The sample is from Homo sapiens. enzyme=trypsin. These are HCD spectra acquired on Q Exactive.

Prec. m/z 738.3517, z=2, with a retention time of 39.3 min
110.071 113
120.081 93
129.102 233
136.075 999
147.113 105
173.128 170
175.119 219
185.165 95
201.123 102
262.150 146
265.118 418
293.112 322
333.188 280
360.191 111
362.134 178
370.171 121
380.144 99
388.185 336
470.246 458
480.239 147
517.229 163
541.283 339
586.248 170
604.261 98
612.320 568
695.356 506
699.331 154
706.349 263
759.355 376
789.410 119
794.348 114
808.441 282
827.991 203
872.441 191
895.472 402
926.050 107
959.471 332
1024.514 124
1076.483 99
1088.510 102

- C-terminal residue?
  Arginine, written R.

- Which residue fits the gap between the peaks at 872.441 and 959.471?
  The step is 87.030; serine (S) has residue mass 87.032 and matches it.

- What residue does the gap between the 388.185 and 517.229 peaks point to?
  Taking the difference yields 129.044, in agreement with glutamate (E), residue mass 129.043.

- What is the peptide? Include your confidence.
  {"(pyro)-QLYESLM(ox)AAHASR": "confident, 99%"}

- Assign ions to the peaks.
  175.119 -> y1, 262.150 -> y2, 333.188 -> y3, 470.246 -> y4, 541.283 -> y5, 612.320 -> y6, 759.355 -> y7, 872.441 -> y8, 959.471 -> y9, 480.239 -> y9^2+, 1088.510 -> y10, 388.185 -> b3, 517.229 -> b4, 604.261 -> b5, 695.356 -> y7-64, 808.441 -> y8-64, 895.472 -> y9-64, 1024.514 -> y10-64, 370.171 -> b3-18, 586.248 -> b5-18, 699.331 -> b6-18, 360.191 -> a3, 706.349 -> parent-64^2+, 173.128 -> internal SL-28, 201.123 -> internal SL, 265.118 -> internal YE-28, 293.112 -> internal YE, 362.134 -> internal YES-18, 380.144 -> internal YES, 110.071 -> imm. H, 136.075 -> imm. Y

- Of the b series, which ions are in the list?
  b3, b4 and b5.

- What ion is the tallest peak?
  That's imm. Y at m/z 136.075, in other words the immonium ion of tyrosine.

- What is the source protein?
  Protein MIX23 (MIX23, Q4VC31), residues 55 to 67.

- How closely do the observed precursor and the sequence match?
  The calculated m/z is 738.3510, so the error is +0.9 ppm.